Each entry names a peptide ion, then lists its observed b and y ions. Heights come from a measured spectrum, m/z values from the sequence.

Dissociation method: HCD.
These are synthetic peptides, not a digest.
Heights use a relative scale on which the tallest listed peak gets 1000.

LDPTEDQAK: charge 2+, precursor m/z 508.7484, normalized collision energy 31
- 147.113 (70) (y1)
- 229.118 (130) (b2)
- 346.208 (20) (y3)
- 394.693 (1000) (y7^2)
- 452.206 (30) (y8^2)
- 461.235 (30) (y4)
- 590.278 (80) (y5)
- 691.326 (150) (y6)
- 788.378 (320) (y7)
- 903.405 (30) (y8)

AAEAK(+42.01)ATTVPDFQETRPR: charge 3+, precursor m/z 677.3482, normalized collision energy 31
- 143.081 (140) (b2)
- 272.124 (110) (b3)
- 343.161 (70) (b4)
- 467.249 (200) (y7^2)
- 513.267 (40) (b5)
- 529.320 (10) (y4)
- 573.289 (270) (y9^2)
- 584.304 (20) (b6)
- 622.812 (100) (b12^2)
- 673.347 (200) (y11^2)
- 723.870 (600) (y12^2)
- 759.389 (1000) (y13^2)
- 844.442 (440) (y14^2)
- 879.960 (340) (y15^2)
- 933.490 (40) (y7)
- 944.482 (100) (y16^2)
- 1145.570 (80) (y9)

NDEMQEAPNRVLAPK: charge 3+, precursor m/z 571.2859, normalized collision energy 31
- 147.113 (150) (y1)
- 230.077 (560) (b2)
- 244.166 (1000) (y2)
- 315.203 (220) (y3)
- 359.120 (390) (b3)
- 399.253 (20) (y7^2)
- 428.287 (40) (y4)
- 447.780 (360) (y8^2)
- 483.298 (460) (y9^2)
- 490.160 (30) (b4)
- 527.355 (10) (y5)
- 547.819 (620) (y10^2)
- 611.849 (800) (y11^2)
- 677.369 (900) (y12^2)
- 741.890 (670) (y13^2)
- 799.404 (340) (y14^2)
- 894.552 (230) (y8)
- 965.589 (100) (y9)
- 1094.632 (70) (y10)

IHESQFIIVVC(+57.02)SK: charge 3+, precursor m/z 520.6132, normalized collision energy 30
- 147.113 (80) (y1)
- 234.145 (70) (y2)
- 251.150 (80) (b2)
- 296.660 (30) (y5^2)
- 298.145 (40) (b5^2)
- 353.202 (20) (y6^2)
- 371.680 (60) (b6^2)
- 380.193 (80) (b3)
- 394.175 (340) (y3)
- 428.222 (40) (b7^2)
- 467.225 (40) (b4)
- 493.244 (520) (y4)
- 590.823 (70) (y10^2)
- 592.312 (730) (y5)
- 595.283 (420) (b5)
- 655.345 (40) (y11^2)
- 705.396 (1000) (y6)
- 723.874 (20) (y12^2)
- 742.352 (950) (b6)
- 818.480 (90) (y7)
- 855.436 (350) (b7)
- 968.520 (90) (b8)